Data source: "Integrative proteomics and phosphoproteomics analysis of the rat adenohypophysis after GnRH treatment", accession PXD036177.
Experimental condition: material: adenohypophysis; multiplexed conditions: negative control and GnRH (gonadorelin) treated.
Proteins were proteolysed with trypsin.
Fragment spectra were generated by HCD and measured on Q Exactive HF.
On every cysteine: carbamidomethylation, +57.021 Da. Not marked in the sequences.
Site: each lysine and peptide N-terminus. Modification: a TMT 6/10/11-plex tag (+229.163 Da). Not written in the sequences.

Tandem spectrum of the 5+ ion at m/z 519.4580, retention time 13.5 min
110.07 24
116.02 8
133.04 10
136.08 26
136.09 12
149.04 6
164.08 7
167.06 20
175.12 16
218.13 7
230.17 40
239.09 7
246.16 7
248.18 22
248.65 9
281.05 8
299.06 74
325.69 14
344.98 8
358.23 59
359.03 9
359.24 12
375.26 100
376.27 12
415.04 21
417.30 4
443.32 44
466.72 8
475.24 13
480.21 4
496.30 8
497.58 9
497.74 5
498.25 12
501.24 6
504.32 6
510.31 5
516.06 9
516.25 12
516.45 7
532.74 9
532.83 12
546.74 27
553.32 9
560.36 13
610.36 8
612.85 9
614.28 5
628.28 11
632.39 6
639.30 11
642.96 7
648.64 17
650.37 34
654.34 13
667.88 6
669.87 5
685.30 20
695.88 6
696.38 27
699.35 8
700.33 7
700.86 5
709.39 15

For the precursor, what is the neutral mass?
2592.254 Da = 5 × (m/z − 1.00728).

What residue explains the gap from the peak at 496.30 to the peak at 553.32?
Peak-to-peak difference 57.02; matches glycine (G), residue mass 57.02.

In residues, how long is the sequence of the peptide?
Length: 17 residues.

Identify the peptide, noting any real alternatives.
EREQCCYNCGKPGHLAR
Posterior probability: 99%
Other candidates: none in contention

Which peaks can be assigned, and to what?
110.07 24 imm H
116.02 8 unknown
133.04 10 imm C(cam)
136.08 26 imm Y
136.09 12 unknown
149.04 6 unknown
164.08 7 unknown
167.06 20 unknown
175.12 16 y1
218.13 7 unknown
230.17 40 tag ion
239.09 7 unknown
246.16 7 y2
248.18 22 unknown
248.65 9 y4++
281.05 8 unknown
299.06 74 unknown
325.69 14 y6++
344.98 8 unknown
358.23 59 unknown
359.03 9 unknown
359.24 12 y3
375.26 100 unknown
376.27 12 unknown
415.04 21 unknown
417.30 4 unknown
443.32 44 unknown
466.72 8 unknown
475.24 13 unknown
480.21 4 unknown
496.30 8 y4
497.58 9 unknown
497.74 5 unknown
498.25 12 unknown
501.24 6 unknown
504.32 6 y7++
510.31 5 unknown
516.06 9 parent-NH3^5
516.25 12 parent-NH3^5 isotope
516.45 7 parent-NH3^5 2nd isotope
532.74 9 unknown
532.83 12 y8++
546.74 27 b6++
553.32 9 y5
560.36 13 unknown
610.36 8 unknown
612.85 9 y9++
614.28 5 unknown
628.28 11 b7++
632.39 6 unknown
639.30 11 unknown
642.96 7 unknown
648.64 17 b11+++
650.37 34 y6
654.34 13 unknown
667.88 6 unknown
669.87 5 y10++
685.30 20 b8++
695.88 6 unknown
696.38 27 unknown
699.35 8 unknown
700.33 7 unknown
700.86 5 unknown
709.39 15 unknown

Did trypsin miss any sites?
Cleavage did not occur after R2; the total is 1.

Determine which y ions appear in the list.
y1, y2, y3, y4, y5, y6, y7, y8, y9 and y10.